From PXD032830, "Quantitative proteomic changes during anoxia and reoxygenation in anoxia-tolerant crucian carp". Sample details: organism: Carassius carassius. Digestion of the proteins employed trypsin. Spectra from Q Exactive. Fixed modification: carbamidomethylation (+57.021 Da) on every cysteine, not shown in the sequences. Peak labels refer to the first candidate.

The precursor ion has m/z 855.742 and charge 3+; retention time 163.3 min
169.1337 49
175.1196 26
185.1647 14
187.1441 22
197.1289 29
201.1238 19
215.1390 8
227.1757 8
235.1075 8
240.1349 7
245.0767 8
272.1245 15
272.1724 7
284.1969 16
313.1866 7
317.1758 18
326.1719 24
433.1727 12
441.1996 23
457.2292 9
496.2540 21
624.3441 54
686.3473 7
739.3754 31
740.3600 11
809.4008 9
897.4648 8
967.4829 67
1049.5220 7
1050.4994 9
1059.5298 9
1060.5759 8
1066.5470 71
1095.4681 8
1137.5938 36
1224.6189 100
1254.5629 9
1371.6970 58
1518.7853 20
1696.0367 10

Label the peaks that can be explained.
| m/z | ion |
|---|---|
| 175.12 | y1+ +R |
| 496.25 | y4+ +SFS |
| 624.34 | y5+ +K |
| 739.38 | y6+ +D |
| 967.48 | y8+ +ID |
| 1066.55 | y9+ +V |
| 1137.59 | y10+ +A |
| 1224.62 | y11+ +S |
| 1371.70 | y12+ +F |
| 686.35 | y12++ |
| 1518.79 | y13+ +F |
| 272.12 | b3+ +VGD |
| 1049.52 | y9-NH3+ |
| 169.13 | internal-PV-CO |
| 197.13 | internal-PV |
| 235.11 | internal-FS |
| 245.08 | internal-ED |
| 284.20 | internal-AVI |
| 326.17 | internal-PVE |
| 441.20 | internal-DPVE |

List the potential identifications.
1. VGDPVEDFSTFFSAVIDDKSFSR: near certain

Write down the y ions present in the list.
y1, y4, y5, y6, y8, y9, y10, y11, y12 and y13.

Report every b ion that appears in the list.
b3.

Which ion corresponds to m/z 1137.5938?
The ion y10+ accounts for m/z 1137.5938: the last 10 residues (AVIDDKSFSR), charge 1+.